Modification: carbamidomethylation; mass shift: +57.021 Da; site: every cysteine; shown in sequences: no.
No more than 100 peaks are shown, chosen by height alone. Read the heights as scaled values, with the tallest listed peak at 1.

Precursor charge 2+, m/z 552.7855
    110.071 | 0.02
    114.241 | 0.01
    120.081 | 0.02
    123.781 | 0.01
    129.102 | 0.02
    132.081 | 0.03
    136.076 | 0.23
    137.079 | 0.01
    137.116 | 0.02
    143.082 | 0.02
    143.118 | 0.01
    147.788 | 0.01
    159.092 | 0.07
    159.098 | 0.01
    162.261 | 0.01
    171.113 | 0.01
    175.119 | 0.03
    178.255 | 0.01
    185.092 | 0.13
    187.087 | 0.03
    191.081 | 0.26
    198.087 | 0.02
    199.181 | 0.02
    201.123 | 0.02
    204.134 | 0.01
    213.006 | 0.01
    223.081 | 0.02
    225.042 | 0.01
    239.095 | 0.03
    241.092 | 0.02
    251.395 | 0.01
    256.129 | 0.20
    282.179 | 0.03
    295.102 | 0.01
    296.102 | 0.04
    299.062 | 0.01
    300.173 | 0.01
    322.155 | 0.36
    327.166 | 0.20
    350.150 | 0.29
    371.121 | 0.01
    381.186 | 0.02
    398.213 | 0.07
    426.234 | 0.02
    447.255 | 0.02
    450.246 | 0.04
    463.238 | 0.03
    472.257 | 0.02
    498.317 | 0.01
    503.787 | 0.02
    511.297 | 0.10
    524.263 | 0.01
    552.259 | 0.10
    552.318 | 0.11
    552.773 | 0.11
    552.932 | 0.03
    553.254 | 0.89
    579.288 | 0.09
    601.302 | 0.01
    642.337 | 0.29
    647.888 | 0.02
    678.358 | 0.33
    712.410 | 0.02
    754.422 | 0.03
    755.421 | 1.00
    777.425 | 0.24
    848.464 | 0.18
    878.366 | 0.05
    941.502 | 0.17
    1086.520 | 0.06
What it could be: {"YWLMLNEK(+8)": "99%"}
PTMs: a heavy SILAC label on K8 | Calculated monoisotopic mass: 1103.5565 Da | Explained intensity: 42% | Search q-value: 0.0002 | Protein match: Prostaglandin E synthase 2 (PTGES2, Q9H7Z7) | Protein positions: 209-216 | Precursor neutral mass: 1103.556 Da | Order taken from the database: N6-K8
Marked peaks: 136.076: imm. Y | 137.079: imm. Y M+1 | 137.116: y(1)-H2O | 159.092: imm. W | 300.173: int. WL | 322.155: a(2) | 350.150: b(2) | 381.186: y(3)-NH3 | 398.213: y(3) | 463.238: b(3) | 472.257: int. LMLN | 511.297: y(4) | 642.337: y(5) | 755.421: y(6) | 941.502: y(7)

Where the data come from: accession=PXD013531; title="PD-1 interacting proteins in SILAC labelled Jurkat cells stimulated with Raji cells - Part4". Derived from Homo sapiens. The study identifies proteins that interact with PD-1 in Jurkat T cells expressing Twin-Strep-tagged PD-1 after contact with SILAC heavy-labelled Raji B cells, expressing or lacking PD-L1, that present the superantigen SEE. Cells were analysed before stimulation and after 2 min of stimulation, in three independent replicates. Sample conditions: strain: Jurkat T cells with heavy-labelled Raji B cells; material: PD-1-OST affinity-purified complexes from cell lysate; extract: Strep-Tactin affinity purification. Enzymatic digestion was performed using trypsin. Note that the instrument was Orbitrap Fusion Lumos. Note that fragments of known charge are reported as if singly charged.